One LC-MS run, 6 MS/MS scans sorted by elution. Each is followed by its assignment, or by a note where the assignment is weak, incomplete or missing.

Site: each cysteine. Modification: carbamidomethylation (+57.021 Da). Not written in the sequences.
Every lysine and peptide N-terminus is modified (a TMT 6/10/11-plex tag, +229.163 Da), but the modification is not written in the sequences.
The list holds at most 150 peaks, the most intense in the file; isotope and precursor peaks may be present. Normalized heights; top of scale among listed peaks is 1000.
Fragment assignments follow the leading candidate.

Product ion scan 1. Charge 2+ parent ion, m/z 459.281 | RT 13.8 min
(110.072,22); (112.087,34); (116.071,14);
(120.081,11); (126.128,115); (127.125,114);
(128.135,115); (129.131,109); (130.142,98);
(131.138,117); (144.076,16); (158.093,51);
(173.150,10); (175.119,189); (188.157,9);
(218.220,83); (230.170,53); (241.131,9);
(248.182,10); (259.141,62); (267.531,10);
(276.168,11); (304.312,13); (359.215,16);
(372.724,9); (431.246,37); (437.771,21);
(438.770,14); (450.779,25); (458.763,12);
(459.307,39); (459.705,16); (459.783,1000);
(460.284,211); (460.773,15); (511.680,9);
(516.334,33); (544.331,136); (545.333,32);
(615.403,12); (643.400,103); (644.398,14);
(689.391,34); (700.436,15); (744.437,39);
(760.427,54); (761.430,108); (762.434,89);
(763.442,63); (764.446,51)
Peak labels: none
Proposed peptide: no confident match

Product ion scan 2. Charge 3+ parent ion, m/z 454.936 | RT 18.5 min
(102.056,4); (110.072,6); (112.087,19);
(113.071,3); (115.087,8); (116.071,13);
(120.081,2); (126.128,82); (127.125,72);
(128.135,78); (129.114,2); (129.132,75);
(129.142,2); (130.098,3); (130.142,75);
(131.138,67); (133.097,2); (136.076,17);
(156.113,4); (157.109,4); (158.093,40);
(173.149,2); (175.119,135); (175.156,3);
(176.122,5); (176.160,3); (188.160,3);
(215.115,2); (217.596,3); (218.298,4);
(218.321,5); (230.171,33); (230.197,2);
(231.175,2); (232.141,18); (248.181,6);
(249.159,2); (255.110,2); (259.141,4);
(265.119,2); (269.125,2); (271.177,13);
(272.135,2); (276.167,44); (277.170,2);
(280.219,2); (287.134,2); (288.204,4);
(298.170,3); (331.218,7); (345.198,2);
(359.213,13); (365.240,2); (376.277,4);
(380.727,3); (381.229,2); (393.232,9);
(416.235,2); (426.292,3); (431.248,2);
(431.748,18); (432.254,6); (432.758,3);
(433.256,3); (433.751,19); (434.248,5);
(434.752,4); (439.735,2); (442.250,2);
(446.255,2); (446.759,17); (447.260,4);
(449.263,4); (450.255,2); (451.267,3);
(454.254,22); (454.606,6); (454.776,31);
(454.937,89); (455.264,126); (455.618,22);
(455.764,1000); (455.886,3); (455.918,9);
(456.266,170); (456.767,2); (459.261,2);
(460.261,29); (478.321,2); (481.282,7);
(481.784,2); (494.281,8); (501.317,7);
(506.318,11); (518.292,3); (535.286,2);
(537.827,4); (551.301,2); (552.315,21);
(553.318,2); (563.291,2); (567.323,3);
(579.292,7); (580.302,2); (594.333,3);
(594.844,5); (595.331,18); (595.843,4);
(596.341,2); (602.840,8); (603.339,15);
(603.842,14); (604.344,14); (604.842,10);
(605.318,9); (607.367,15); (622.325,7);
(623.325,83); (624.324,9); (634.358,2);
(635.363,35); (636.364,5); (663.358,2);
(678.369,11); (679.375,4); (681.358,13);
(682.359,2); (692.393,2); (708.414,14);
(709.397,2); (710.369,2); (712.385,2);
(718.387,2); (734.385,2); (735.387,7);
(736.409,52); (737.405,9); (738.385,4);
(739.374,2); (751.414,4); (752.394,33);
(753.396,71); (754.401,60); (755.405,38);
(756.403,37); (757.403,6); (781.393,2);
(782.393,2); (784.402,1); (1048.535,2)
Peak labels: y1 at 175.119 | y4 at 501.317 | b3++ at 431.748 | b4++ at 481.282 | b5++ at 537.827 | b6++ at 594.844 | y1-H2O at 157.109 | y1-NH3 at 158.093 | y2-NH3 at 272.135 | parent-NH3+++ at 449.263 | parent+++ at 454.937 | immonium R-NH3 at 112.087 | immonium R at 129.114 | tag ion at 230.171 | reporter at 126.128 | reporter at 127.125 | reporter at 128.135 | reporter at 129.132 | reporter at 129.142 | reporter at 130.142 | reporter at 131.138 | y1 M+1 at 176.122 | tag ion M+1 at 231.175 | b4++ M+1 at 481.784
Proposed peptide: KCDVLNR, speculative, 30%

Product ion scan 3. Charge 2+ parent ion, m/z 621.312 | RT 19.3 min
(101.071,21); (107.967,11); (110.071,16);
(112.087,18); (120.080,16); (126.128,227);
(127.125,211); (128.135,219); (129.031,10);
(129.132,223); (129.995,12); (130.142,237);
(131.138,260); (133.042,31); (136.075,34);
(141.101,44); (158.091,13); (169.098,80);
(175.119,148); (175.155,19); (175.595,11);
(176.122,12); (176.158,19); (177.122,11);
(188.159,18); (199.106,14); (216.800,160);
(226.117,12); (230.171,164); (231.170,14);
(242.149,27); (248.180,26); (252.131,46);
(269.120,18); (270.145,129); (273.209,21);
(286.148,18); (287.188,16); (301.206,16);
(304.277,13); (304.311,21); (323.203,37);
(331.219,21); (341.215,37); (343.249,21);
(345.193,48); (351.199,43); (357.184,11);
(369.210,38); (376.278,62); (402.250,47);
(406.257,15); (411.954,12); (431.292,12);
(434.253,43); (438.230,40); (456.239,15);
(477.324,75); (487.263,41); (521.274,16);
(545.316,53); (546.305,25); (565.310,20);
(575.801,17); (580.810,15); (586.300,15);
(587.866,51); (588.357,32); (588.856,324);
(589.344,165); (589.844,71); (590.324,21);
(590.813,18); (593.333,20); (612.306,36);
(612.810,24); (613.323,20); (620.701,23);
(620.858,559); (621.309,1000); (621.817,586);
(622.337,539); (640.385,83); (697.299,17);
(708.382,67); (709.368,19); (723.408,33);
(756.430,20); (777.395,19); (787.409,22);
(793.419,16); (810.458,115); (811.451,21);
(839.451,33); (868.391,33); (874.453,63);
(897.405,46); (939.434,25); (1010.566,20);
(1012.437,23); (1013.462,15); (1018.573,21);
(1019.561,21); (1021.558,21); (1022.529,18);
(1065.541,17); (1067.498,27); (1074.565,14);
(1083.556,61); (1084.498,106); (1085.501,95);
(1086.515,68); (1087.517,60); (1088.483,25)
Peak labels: y1 at 175.119 | y5 at 697.299 | y7 at 897.405 | b1 at 345.193 | b3 at 545.316 | b4 at 708.382 | b5 at 868.391 | b6 at 939.434 | b7 at 1067.498 | y1-NH3 at 158.091 | y2-NH3 at 286.148 | y3-NH3 at 357.184 | parent-H2O++ at 612.306 | parent++ at 621.309 | immonium Q at 101.071 | immonium R-NH3 at 112.087 | immonium C(cam) at 133.042 | immonium Y at 136.075 | tag ion at 230.171 | reporter at 126.128 | reporter at 127.125 | reporter at 128.135 | reporter at 129.132 | reporter at 130.142 | reporter at 131.138 | y1 M+1 at 176.122 | parent-H2O++ M+1 at 612.810 | parent++ M+1 at 621.817
Proposed peptide: DSLYCAQR, fair, 70%

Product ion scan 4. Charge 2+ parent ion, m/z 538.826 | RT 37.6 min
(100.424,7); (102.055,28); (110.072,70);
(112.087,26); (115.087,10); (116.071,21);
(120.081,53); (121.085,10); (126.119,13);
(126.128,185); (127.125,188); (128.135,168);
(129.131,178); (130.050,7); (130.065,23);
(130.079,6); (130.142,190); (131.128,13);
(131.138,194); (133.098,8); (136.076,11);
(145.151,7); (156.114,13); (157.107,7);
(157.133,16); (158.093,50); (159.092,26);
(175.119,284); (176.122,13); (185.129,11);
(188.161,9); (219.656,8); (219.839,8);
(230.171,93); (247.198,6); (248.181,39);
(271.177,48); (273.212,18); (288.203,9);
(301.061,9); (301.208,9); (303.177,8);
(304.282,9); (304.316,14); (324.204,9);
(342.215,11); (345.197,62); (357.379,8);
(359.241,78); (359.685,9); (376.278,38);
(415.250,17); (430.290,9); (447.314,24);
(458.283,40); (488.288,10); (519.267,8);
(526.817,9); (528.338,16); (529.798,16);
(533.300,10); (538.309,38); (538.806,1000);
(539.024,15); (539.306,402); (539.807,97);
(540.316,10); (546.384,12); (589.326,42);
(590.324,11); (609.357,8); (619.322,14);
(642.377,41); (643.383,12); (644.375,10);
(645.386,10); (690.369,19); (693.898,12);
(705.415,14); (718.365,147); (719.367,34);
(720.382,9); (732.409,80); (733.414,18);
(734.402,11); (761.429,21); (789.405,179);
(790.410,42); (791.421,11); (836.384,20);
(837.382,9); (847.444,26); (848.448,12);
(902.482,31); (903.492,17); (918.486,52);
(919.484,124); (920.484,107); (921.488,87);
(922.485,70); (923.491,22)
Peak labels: y1 at 175.119 | y2 at 288.203 | b1 at 301.208 | b2 at 415.250 | b3 at 528.338 | b4 at 642.377 | y1-H2O at 157.107 | y1-NH3 at 158.093 | y2-NH3 at 271.177 | a1 at 273.212 | internal INFL at 488.288 | immonium R-NH3 at 112.087 | immonium F at 120.081 | tag ion at 230.171 | reporter at 126.119 | reporter at 126.128 | reporter at 127.125 | reporter at 128.135 | reporter at 129.131 | reporter at 130.142 | reporter at 131.138 | immonium F M+1 at 121.085 | y1 M+1 at 176.122 | b4 M+1 at 643.383
Proposed peptide: ANINFLR, fair, 65%
Looks chimeric with: DLMEAIR [z=2] - y3 at 359.241 | b2 at 458.283 | b3 at 589.326 | y5 at 619.322 | b4 at 718.365 | y6 at 732.409 | b5 at 789.405 | b6 at 902.482

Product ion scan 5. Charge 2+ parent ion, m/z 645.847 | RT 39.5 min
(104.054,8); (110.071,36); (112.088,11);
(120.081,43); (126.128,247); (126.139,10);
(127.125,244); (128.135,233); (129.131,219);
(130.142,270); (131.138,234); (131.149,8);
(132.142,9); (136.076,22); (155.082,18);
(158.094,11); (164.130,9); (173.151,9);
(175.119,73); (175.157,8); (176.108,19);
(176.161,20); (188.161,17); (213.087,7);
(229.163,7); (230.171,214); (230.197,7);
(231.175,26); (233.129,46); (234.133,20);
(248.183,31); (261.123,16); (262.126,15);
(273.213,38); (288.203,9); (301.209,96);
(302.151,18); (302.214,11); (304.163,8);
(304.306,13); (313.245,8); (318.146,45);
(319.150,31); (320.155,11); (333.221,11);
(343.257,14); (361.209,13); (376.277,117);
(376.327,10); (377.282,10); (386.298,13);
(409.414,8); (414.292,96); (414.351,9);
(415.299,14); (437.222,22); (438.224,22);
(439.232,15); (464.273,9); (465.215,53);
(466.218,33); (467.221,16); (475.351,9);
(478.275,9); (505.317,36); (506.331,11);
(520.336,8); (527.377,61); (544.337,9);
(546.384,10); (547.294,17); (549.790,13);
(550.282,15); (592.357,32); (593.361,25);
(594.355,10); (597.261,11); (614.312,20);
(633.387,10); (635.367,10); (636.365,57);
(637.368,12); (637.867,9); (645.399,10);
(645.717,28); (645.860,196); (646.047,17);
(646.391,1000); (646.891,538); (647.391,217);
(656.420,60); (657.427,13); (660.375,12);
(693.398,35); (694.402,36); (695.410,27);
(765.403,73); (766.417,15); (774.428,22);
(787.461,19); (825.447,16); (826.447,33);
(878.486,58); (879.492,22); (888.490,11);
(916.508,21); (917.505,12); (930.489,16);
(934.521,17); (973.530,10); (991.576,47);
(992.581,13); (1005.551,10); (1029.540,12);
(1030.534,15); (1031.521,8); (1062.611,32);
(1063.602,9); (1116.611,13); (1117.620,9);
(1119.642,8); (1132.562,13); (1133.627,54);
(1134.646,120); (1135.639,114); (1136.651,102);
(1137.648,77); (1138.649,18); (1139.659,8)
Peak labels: y1 at 175.119 | y2 at 304.163 | y7 at 930.489 | b1 at 361.209 | b2 at 547.294 | b3 at 660.375 | b4 at 774.428 | y1-NH3 at 158.094 | a1 at 333.221 | immonium M at 104.054 | immonium R-NH3 at 112.088 | tag ion at 230.171 | reporter at 126.128 | reporter at 127.125 | reporter at 128.135 | reporter at 129.131 | reporter at 130.142 | reporter at 131.138 | reporter at 131.149 | reporter M+1 at 132.142 | tag ion M+1 at 231.175
Proposed peptide: MWINVNER, fair, 65%

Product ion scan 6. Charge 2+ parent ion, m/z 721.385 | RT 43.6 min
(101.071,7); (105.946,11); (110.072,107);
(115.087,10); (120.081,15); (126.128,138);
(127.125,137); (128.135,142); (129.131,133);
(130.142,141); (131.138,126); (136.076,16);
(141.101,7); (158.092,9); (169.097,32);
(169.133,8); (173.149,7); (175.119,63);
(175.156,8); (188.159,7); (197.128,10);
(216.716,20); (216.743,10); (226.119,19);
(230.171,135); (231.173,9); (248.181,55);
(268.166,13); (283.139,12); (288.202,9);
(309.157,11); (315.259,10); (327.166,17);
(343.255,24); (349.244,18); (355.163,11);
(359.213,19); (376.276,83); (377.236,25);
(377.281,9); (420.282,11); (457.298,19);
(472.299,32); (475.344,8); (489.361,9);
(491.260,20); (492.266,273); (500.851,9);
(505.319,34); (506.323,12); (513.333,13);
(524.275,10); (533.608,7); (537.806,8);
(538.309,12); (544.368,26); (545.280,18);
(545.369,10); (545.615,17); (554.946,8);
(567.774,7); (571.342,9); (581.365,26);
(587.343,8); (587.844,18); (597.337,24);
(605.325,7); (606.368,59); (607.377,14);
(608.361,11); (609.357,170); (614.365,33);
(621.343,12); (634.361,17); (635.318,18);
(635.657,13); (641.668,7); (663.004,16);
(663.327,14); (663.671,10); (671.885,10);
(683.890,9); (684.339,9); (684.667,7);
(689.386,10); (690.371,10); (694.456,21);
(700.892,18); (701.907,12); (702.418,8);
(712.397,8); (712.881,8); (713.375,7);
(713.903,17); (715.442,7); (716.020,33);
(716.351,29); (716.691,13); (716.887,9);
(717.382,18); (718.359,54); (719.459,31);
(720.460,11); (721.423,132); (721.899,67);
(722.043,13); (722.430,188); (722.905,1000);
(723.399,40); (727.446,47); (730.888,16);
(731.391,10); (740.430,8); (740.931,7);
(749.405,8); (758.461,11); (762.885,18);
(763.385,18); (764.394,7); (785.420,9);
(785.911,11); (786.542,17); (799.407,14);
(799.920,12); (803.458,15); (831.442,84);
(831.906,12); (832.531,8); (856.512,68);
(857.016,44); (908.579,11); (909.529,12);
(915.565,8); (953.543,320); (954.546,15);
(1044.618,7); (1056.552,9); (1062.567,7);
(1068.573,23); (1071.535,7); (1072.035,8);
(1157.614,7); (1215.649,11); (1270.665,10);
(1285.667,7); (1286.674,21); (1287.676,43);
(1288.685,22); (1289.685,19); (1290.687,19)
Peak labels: none
Proposed peptide: unassigned

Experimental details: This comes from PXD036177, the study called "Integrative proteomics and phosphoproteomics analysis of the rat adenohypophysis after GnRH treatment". Source species: Rattus norvegicus. Recorded for this sample: material: adenohypophysis; multiplexed conditions: negative control and GnRH (gonadorelin) treated. Peptides were generated by digestion with trypsin. Note that the data were acquired on Q Exactive HF with HCD fragmentation.